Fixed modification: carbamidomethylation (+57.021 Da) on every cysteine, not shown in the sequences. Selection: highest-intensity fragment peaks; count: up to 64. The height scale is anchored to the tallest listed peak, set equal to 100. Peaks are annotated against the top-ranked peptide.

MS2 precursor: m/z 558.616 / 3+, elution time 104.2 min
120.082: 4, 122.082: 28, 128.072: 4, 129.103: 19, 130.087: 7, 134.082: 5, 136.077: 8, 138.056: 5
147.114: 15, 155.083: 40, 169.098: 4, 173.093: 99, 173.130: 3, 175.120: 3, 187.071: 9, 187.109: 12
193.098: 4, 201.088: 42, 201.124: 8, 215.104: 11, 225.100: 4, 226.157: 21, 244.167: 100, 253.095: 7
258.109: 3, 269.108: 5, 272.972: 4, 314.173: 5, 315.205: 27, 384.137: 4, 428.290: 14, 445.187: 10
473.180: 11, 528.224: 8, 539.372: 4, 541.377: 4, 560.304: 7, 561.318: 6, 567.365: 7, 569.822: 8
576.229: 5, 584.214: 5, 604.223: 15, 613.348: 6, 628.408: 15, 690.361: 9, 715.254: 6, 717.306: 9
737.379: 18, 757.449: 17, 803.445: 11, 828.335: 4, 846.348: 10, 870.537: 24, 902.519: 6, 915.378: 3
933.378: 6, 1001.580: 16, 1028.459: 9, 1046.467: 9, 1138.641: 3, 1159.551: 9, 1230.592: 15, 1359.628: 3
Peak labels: [(129.103, "y1-H2O"), (130.087, "y1-NH3"), (136.077, "Y immonium"), (147.114, "y1"), (169.098, "int AP"), (173.093, "a2"), (173.130, "int SL-CO"), (187.071, "int EG"), (201.088, "b2"), (201.124, "int SL"), (225.100, "int DH-CO"), (226.157, "y2-H2O"), (244.167, "y2"), (253.095, "int DH"), (258.109, "b3"), (269.108, "int HM"), (315.205, "y3"), (384.137, "int DHM"), (428.290, "y4"), (473.180, "int GYDH"), (541.377, "y5"), (569.822, "y10++"), (628.408, "y6"), (737.379, "y13++"), (757.449, "y7"), (870.537, "y8"), (1001.580, "y9"), (1138.641, "y10"), (1359.628, "b12")]
Match: AEGYDHMLESLLAPK (99%)
Modifications: none | Molecular formula: C74H116N18O24S | Monoisotopic mass: 1672.8131 Da | Bond coverage: 12 of 14 | Protein match: Vitellogenin domain-containing protein (IscW_ISCW004526, B7PH02) | Residues whose order the peaks leave open: A1-E2, Y4-D5

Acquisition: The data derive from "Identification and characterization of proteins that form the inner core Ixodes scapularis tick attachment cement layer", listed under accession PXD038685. The study's record names Ixodes scapularis and Oryctolagus cuniculus. The study identifies proteins forming the inner core layer of Ixodes scapularis attachment cement, aiming to find targets whose disruption would prevent tick feeding. Cement was isolated by laser-capture microdissection from cryosections of rabbit skin biopsies at sites where adult female ticks had been attached for 6 h or 24 h, and proteins were identified by LC-MS/MS, with unfed tick mouthparts used for comparison. Sample conditions: extract: urea protein extract, trypsin digest. Protein digestion was performed with trypsin. Instrument: Q Exactive HF.